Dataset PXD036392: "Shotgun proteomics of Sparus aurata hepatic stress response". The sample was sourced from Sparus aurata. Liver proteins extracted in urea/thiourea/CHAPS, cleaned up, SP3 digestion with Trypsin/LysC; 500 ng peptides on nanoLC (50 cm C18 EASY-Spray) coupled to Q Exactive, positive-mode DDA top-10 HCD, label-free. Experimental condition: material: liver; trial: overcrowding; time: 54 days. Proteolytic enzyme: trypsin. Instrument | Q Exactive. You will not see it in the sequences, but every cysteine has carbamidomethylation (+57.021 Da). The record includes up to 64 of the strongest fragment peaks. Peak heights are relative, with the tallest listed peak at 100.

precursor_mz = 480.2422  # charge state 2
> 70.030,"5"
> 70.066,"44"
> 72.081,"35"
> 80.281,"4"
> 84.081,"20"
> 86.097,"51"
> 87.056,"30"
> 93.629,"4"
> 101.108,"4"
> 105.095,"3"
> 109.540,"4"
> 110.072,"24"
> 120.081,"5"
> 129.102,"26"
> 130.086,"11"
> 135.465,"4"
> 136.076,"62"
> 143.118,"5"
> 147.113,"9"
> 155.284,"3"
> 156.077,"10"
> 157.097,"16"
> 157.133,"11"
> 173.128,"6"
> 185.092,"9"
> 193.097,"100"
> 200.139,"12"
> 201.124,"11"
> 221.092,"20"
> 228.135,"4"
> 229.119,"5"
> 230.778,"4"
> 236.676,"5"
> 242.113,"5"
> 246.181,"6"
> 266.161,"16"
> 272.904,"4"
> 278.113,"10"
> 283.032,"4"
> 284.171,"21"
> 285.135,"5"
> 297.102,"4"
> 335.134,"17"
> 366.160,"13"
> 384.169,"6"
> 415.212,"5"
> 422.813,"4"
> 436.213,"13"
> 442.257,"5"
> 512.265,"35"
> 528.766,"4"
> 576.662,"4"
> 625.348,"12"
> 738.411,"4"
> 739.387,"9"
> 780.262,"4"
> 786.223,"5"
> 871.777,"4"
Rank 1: GYNLPMHK
Assignment confidence: very high, 99%
Lower-ranked matches: none
Modifications: none; Elemental formula: C43H66N12O11S; Monoisotopic mass: 958.4695 Da; Precursor mass error: +0.4 ppm; Share of listed intensity explained: 71%; From protein: Ribosomal protein L4 (RPL4, A0A671VF19); Order taken from the database: G1-Y2
Fragment annotation:
ion	m/z
Imm-P	70.066
Imm-K-NH3	84.081
Imm-L/I	86.097
Imm-N	87.056
Imm-K	101.108
Imm-H	110.072
y1-H2O	129.102
y1-NH3	130.086
Imm-Y	136.076
y1	147.113
a2	193.097
internal-NL-CO	200.139
b2	221.092
internal-NL	228.135
y2-H2O	266.161
internal-YN	278.113
y2	284.171
b3	335.134
internal-PMH	366.160
y3	415.212
y4	512.265
y5	625.348
y6	739.387